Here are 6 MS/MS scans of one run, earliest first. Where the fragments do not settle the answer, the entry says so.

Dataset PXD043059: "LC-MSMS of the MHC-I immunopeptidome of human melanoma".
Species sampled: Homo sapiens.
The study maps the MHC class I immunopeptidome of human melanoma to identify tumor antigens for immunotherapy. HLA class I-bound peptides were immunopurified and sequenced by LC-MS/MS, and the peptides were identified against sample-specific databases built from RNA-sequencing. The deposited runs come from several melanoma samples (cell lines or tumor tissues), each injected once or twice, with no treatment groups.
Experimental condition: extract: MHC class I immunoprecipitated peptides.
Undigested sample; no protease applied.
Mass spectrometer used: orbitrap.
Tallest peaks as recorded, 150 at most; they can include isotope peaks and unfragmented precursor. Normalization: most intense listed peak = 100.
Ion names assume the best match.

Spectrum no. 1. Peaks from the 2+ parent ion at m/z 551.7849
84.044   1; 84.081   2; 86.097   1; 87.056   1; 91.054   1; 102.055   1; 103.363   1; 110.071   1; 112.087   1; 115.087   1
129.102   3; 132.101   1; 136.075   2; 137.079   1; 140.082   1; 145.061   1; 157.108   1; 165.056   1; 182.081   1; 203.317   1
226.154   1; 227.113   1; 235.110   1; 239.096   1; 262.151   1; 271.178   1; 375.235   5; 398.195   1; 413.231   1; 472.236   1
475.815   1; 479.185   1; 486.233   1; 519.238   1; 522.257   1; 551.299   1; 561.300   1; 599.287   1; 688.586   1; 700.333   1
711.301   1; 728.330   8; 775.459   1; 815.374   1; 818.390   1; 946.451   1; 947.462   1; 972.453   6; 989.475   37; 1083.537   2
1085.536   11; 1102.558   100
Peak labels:
* 132.101 = y1
* 375.235 = y3
* 561.300 = y5
* 818.390 = y7
* 946.451 = y8
* 413.231 = b3
* 599.287 = b5
* 728.330 = b6
* 815.374 = b7
* 486.233 = b8(2+)
* 271.178 = y2-NH3
* 711.301 = b6-NH3
* 700.333 = a6
* 1102.558 = p
* 84.044 = imm E-H2O
* 86.097 = imm L/I
* 102.055 = imm E
* 112.087 = imm R-NH3
* 947.462 = y8 13C
Peptide call: RQQEGESRL - high, 90%
Modified residues: none | Theoretical neutral mass: 1101.5527 Da | Backbone bonds with an ion: 8 of 8 | Observed mass: 1101.555 Da

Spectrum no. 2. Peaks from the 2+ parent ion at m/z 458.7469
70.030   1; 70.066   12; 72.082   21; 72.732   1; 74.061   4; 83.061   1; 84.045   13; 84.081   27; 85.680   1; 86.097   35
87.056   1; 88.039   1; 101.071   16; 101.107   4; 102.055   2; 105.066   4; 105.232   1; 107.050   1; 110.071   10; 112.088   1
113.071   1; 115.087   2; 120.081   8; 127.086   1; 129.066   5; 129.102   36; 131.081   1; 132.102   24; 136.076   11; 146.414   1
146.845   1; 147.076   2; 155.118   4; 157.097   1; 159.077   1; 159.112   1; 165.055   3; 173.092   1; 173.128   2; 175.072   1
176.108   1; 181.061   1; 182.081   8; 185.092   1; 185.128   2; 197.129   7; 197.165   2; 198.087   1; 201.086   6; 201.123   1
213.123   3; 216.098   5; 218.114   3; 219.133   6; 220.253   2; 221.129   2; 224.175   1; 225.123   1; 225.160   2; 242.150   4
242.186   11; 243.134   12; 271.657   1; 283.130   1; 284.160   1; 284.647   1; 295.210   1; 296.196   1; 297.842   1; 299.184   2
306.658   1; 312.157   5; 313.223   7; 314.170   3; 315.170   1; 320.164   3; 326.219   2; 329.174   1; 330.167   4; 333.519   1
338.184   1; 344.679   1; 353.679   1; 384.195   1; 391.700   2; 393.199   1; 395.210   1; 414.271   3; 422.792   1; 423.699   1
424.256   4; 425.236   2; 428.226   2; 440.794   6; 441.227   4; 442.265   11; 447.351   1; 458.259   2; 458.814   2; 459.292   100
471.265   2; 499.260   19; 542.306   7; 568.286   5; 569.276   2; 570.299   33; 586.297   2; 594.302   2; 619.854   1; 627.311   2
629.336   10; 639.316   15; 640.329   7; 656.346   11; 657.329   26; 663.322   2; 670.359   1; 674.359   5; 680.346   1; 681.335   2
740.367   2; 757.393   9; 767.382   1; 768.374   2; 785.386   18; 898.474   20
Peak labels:
* 132.102 = y1
* 299.184 = b3
* 499.260 = b5
* 570.299 = b6
* 657.329 = b7
* 329.174 = b7(2+)
* 785.386 = b8
* 393.199 = b8(2+)
* 242.150 = y2-H2O
* 243.134 = y2-NH3
* 330.167 = y3-NH3
* 757.393 = y7-NH3
* 639.316 = b7-H2O
* 320.164 = b7-H2O(2+)
* 767.382 = b8-H2O
* 768.374 = b8-NH3
* 384.195 = b8-H2O(2+)
* 115.087 = a2
* 471.265 = a5
* 542.306 = a6
* 629.336 = a7
* 428.226 = internal-ARAE
* 84.045 = imm E-H2O
* 86.097 = imm L/I
* 101.071 = imm Q
* 102.055 = imm E
* 112.088 = imm R-NH3
Peptide call: AARAEASQL - moderate, 75% / SPSRAASQL - very low, 10%
Observed mass: 915.479 Da

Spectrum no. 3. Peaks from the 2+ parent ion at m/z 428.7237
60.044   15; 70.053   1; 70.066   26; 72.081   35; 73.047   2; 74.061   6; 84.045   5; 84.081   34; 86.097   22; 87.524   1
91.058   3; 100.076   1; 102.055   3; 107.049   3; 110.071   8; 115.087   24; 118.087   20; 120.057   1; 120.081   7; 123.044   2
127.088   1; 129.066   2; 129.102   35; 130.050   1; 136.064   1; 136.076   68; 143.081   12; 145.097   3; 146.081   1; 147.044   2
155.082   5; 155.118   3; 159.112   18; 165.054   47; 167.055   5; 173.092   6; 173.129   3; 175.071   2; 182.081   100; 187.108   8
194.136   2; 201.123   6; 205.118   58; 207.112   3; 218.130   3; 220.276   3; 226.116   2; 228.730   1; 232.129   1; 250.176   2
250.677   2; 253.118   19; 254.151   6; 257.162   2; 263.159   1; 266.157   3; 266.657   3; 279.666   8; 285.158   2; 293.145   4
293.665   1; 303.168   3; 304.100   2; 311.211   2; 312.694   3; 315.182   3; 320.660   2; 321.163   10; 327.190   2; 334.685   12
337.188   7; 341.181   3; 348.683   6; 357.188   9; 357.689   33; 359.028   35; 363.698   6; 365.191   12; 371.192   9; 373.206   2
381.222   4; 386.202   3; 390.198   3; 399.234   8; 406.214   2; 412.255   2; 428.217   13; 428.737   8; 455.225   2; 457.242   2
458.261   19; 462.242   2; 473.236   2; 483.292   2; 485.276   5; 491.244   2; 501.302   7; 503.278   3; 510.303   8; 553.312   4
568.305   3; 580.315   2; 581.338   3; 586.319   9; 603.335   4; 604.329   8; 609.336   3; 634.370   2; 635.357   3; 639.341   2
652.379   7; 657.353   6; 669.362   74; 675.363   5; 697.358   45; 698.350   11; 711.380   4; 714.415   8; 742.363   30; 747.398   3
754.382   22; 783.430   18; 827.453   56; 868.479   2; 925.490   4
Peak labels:
* 182.081 = y1
* 253.118 = y2
* 175.071 = b2
* 303.168 = b3
* 390.198 = b4
* 503.278 = b5
* 604.329 = b6
* 675.363 = b7
* 285.158 = b3-H2O
* 485.276 = b5-H2O
* 586.319 = b6-H2O
* 293.665 = b6-H2O(2+)
* 657.353 = b7-H2O
* 60.044 = a1
* 373.206 = internal-SITA
* 74.061 = imm T
* 84.081 = imm K-NH3
* 86.097 = imm L/I
* 136.076 = imm Y
Peptide call: SSKSITAY - high, 85% / anything else - very low, 15%
Modified residues: none | Theoretical neutral mass: 855.4338 Da | Backbone bonds with an ion: 6 of 7 | Observed mass: 855.433 Da

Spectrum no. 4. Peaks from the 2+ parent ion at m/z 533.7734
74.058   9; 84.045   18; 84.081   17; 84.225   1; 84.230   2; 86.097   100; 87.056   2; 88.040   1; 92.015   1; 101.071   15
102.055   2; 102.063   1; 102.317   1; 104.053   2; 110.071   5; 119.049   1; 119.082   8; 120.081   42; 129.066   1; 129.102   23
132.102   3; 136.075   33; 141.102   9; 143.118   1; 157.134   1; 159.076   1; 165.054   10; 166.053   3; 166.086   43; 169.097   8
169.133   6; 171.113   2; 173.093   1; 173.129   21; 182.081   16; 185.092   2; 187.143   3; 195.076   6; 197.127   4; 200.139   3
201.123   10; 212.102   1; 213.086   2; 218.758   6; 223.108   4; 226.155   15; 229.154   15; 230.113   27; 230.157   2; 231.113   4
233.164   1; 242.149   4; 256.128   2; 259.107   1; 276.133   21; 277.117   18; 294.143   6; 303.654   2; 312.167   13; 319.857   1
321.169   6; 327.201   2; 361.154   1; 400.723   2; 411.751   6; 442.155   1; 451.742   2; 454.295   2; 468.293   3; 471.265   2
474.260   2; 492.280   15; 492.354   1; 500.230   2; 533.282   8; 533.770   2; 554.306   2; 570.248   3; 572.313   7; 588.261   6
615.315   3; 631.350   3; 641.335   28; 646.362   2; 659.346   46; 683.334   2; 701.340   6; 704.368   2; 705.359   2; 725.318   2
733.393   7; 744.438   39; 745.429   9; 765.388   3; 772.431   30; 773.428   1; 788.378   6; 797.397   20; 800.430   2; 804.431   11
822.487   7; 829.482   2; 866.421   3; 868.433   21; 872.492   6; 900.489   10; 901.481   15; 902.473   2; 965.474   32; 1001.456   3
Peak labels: -
Peptide call: no reliable match
Observed mass: 1065.532 Da

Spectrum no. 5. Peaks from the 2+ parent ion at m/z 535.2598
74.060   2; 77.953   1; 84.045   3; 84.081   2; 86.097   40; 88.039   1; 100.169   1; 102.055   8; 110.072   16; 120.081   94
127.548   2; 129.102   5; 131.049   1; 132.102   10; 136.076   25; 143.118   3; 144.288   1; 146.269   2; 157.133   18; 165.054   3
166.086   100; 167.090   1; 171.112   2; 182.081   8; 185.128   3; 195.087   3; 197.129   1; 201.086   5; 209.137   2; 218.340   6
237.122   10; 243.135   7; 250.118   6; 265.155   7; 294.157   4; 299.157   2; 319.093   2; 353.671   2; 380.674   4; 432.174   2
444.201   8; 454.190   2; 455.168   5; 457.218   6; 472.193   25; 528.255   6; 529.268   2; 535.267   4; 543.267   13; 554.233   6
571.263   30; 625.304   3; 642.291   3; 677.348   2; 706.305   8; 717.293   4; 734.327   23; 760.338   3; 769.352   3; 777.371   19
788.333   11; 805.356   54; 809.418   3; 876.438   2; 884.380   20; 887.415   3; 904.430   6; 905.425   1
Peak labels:
* 166.086 = y1
* 265.155 = y2
* 472.193 = b4
* 571.263 = b5
* 734.327 = b6
* 805.356 = b7
* 904.430 = b8
* 455.168 = b4-NH3
* 554.233 = b5-NH3
* 717.293 = b6-NH3
* 788.333 = b7-NH3
* 250.118 = a2
* 444.201 = a4
* 543.267 = a5
* 777.371 = a7
* 876.438 = a8
* 143.118 = internal-AV-CO
* 171.112 = internal-AV
* 195.087 = internal-GH
* 294.157 = internal-GHV
* 457.218 = internal-YGHV
* 110.072 = imm H
* 120.081 = imm F
* 136.076 = imm Y
* 167.090 = y1 13C
* 905.425 = b8 13C
Peptide call: NYGHVYAVF - high, 95%
Modified residues: none | Theoretical neutral mass: 1068.5029 Da | Backbone bonds with an ion: 5 of 8 | Observed mass: 1068.505 Da

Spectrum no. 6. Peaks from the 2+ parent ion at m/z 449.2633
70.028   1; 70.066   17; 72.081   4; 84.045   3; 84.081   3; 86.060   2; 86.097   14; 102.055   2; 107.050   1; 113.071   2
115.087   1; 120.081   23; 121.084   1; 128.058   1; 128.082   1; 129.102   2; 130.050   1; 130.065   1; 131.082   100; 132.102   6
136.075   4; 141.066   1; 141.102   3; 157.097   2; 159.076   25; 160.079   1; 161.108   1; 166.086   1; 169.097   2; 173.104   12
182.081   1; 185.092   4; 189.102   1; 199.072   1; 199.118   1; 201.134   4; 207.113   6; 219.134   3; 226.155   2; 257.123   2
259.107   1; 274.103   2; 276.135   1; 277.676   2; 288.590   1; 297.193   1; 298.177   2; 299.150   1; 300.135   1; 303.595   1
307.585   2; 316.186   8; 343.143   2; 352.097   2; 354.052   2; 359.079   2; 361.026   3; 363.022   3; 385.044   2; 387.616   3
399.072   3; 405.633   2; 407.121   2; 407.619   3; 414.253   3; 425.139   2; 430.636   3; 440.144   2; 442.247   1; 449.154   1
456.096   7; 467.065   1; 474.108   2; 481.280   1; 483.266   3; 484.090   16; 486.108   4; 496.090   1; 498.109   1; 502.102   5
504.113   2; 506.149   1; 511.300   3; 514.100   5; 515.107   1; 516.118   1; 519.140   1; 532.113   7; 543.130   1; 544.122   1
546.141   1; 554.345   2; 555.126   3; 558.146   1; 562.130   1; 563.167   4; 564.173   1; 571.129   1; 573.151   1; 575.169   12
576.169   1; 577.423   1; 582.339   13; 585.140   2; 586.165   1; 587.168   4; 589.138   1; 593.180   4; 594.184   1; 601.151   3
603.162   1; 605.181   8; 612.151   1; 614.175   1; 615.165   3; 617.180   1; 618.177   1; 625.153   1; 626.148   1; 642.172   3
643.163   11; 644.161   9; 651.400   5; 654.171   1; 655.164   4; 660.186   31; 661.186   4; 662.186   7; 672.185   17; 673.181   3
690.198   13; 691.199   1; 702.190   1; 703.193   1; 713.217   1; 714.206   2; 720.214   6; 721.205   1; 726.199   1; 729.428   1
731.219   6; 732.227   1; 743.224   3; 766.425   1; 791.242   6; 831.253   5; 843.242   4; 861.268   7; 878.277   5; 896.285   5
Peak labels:
* 132.102 = y1
* 219.134 = y2
* 316.186 = y3
* 729.428 = y6
* 169.097 = b2
* 297.193 = b3
* 483.266 = b4
* 582.339 = b5
* 766.425 = b7
* 298.177 = y3-H2O
* 141.102 = a2
* 554.345 = a5
* 70.066 = imm P
* 72.081 = imm V
* 84.081 = imm K-NH3
* 86.097 = imm L/I
Peptide call: APKWVPSL - high, 85% / anything else - very low, 15%
Modified residues: none | Theoretical neutral mass: 896.5120 Da | Backbone bonds with an ion: 6 of 7 | Observed mass: 896.512 Da